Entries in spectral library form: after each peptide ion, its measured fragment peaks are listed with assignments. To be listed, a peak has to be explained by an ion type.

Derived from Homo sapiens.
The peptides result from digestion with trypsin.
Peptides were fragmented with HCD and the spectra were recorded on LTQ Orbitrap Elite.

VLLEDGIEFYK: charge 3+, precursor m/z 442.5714
ion 871.425: 17 = y7
ion 586.287: 71 = y4
ion 568.274: 54 = y4-H2O
ion 457.242: 47 = y3
ion 415.182: 23 = int LEDG
ion 310.176: 86 = y2
ion 213.159: 40 = b2
ion 185.164: 49 = a2
ion 147.113: 50 = y1
ion 136.075: 100 = imm. Y
ion 130.086: 37 = y1-NH3
ion 129.103: 31 = y1-H2O
ion 120.080: 26 = imm. F
Confidence: 99%

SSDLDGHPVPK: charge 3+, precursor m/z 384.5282
ion 862.475: 6 = y8
ion 749.393: 35 = y7
ion 634.368: 10 = y6
ion 577.343: 5 = y5
ion 532.773: 4 = y10++
ion 523.769: 6 = y10-H2O++
ion 489.254: 8 = y9++
ion 480.246: 3 = y9-H2O++
ion 440.285: 29 = y4
ion 431.741: 10 = y8++
ion 407.165: 5 = int DGHP
ion 391.208: 9 = int GHPV
ion 375.198: 12 = y7++
ion 343.235: 5 = y3
ion 334.184: 4 = int HPV
ion 317.687: 7 = y6++
ion 310.116: 13 = int DGH
ion 272.087: 11 = b3-H2O
ion 244.165: 100 = y2
ion 235.118: 3 = int HP
ion 229.118: 10 = int DL
ion 226.156: 15 = y2-H2O
ion 203.067: 11 = int SD
ion 201.123: 68 = int DL-CO
ion 197.129: 5 = int PV
ion 195.088: 7 = int GH
ion 185.056: 5 = int SD-H2O
ion 175.071: 56 = b2
ion 169.132: 4 = int PV-CO
ion 167.093: 6 = int GH-CO
ion 157.061: 25 = b2-H2O
ion 147.112: 20 = y1
ion 147.076: 58 = a2
ion 130.086: 7 = y1-NH3
ion 129.102: 18 = y1-H2O
Confidence: 99%

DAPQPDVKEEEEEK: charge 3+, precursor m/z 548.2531
ion 1231.568: 57 = y10
ion 1019.496: 11 = y8
ion 920.412: 16 = y7
ion 792.323: 42 = y6
ion 774.308: 7 = y6-H2O
ion 755.365: 5 = y13-H2O++
ion 728.842: 12 = y12++
ion 680.324: 6 = y11++
ion 671.806: 30 = y11-NH3++
ion 671.313: 27 = y11-H2O++
ion 663.287: 16 = y5
ion 645.271: 7 = y5-H2O
ion 616.288: 100 = y10++
ion 607.281: 9 = y10-H2O++
ion 567.755: 10 = y9++
ion 534.234: 11 = y4
ion 510.251: 35 = y8++
ion 486.232: 19 = y12+++
ion 460.713: 11 = y7++
ion 438.198: 12 = int PQPD
ion 405.195: 6 = y3
ion 312.154: 11 = int PDV
ion 276.155: 40 = y2
ion 258.145: 29 = y2-H2O
ion 226.118: 99 = int PQ
ion 213.087: 29 = int PD
ion 198.124: 32 = int PQ-CO
ion 187.070: 20 = b2
ion 159.076: 98 = a2
ion 147.113: 36 = y1
ion 130.086: 19 = y1-NH3
ion 129.102: 78 = y1-H2O
Confidence: 99%